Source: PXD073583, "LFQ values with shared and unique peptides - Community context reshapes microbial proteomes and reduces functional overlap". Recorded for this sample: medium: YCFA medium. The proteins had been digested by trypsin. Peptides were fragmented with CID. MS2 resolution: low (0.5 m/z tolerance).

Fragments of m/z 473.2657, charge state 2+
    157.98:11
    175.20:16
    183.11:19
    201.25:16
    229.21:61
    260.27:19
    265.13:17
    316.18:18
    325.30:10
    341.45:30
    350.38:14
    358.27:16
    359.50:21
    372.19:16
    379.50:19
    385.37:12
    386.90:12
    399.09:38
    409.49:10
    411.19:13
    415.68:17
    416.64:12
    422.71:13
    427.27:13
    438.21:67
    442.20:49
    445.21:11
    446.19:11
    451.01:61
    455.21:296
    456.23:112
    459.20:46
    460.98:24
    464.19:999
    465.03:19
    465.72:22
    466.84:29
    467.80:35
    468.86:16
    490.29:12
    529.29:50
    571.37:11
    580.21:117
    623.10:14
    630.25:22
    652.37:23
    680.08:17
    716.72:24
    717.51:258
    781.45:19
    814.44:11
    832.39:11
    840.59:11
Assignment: IDSTSPVVK 98%
Mass error: -1.1 ppm
Explained intensity: 51%
Backbone bonds with an ion: 4 of 8
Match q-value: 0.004
Organism: Butyrivibrio fibrisolvens
Peak assignments: y7++ at 359.50 | b4-H2O at 399.09 | y4 at 442.20 | p-H2O++ at 464.19 | y5 at 529.29 | y6 at 630.25 | y7 at 717.51